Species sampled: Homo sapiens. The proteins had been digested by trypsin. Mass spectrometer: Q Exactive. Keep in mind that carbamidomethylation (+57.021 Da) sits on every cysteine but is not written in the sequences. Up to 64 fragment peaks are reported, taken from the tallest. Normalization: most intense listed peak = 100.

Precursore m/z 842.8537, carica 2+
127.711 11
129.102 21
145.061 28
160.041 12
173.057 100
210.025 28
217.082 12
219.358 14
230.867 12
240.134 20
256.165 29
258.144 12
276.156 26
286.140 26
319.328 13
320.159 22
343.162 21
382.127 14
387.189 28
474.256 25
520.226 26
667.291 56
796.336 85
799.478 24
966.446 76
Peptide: [Carbamyl]-ELGSECGIEFDEEK (strong)
Modifications: carbamylation on the N-terminus | Mass error: -0.3 ppm | Explained intensity: 70% | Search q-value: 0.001 | From protein: Dolichyl-diphosphooligosaccharide--protein glycosyltransferase 48 kDa subunit (DDOST, P39656) | Species: Homo sapiens | Observed mass: 1683.693 Da | Order taken from the database: S4-C6, G7-I8, D11-E12, E13-K14
Identified fragments:
173.06	b1
796.34	y6
966.45	y8
667.29	y5
387.19	y3-H2O
145.06	a1
276.16	y2
520.23	y4
286.14	b2
343.16	b3
129.10	y1-H2O
258.14	a2
217.08	int SE